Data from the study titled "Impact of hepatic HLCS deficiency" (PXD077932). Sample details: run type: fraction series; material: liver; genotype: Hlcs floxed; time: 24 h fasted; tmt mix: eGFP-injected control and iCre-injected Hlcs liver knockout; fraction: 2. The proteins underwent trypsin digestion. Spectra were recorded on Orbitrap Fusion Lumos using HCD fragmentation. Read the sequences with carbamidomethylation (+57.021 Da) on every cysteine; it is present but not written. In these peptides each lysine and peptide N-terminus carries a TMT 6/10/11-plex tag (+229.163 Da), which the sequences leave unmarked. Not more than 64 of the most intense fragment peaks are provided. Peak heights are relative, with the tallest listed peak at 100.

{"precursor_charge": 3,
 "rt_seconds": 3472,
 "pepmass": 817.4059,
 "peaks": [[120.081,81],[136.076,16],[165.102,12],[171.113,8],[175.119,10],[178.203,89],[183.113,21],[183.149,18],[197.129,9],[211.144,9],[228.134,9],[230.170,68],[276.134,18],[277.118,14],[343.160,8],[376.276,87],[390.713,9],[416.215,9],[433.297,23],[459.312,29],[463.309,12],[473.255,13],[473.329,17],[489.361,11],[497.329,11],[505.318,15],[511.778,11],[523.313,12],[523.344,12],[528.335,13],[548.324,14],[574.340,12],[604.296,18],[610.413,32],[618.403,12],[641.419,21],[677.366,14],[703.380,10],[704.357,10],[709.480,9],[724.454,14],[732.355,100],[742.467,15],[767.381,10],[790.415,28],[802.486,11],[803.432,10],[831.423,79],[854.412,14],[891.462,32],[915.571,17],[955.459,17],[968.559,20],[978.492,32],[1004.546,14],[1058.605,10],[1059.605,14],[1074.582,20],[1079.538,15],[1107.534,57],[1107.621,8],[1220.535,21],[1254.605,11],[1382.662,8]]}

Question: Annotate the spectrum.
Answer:
- 376.28: y1
- 523.31: y2
- 767.38: y4
- 854.41: y5
- 955.46: y6
- 473.26: b2
- 604.30: b3
- 732.36: b4
- 831.42: b5
- 978.49: b6
- 1107.53: b7
- 1254.61: b8
- 1382.66: b9
- 459.31: y2-CH4SO
- 574.34: y3-CH4SO
- 703.38: y4-CH4SO
- 790.42: y5-CH4SO
- 891.46: y6-CH4SO
- 1004.55: y7-CH4SO
- 704.36: a4
- 803.43: a5
- 1079.54: a7
- 120.08: immonium F
- 230.17: tag ion

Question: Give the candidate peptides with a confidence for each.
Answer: ENMQVFEFQLTSEDM[+15.9949]K (prob. 0.99)